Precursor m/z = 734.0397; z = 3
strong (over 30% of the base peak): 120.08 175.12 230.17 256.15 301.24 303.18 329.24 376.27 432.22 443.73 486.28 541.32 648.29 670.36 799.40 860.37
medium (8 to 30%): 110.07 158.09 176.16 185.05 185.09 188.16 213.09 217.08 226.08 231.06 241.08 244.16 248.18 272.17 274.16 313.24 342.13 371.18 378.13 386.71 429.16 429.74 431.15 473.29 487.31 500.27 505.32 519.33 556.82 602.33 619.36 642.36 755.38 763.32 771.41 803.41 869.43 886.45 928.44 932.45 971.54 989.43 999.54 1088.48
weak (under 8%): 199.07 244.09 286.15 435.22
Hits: {"(+229.16)-ERQENILVEPDTDEQR": "99%"}
Mods: a TMT 6/10/11-plex tag on the N-terminus | Theoretical neutral mass: 2199.0970 Da | Precursor error: +0.1 ppm | Cleavages seen: 10 of 15 | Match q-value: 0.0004 | Protein: DNA replication complex GINS protein SLD5 (GINS4, Q9BRT9) | Location: 177-192 | Neutral mass: 2199.097 Da
Peak annotations: 230.17: intact tag, 175.12: y1, 432.22: y3, 648.29: y5, 443.73: b5++, 860.37: y7, 303.18: y2, 556.82: b7++, 763.32: y6, 869.43: b5-NH3, 500.27: b6++, 158.09: y1-NH3, 971.54: a6, 886.45: b5, 755.38: b4-NH3, 386.71: b4++, 342.13: int EPD, 1088.48: y9, 429.16: int PDTD, 999.54: b6, 435.22: b5-NH3++, 286.15: y2-NH3

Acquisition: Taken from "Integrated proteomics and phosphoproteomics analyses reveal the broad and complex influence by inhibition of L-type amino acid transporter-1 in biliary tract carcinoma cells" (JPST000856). Material from Homo sapiens was analysed. Experimental condition: strain: KKU-100; material: biliary tract cancer cells; extract: whole proteome. The peptides come from proteins digested with trypsin. Acquired on Q Exactive.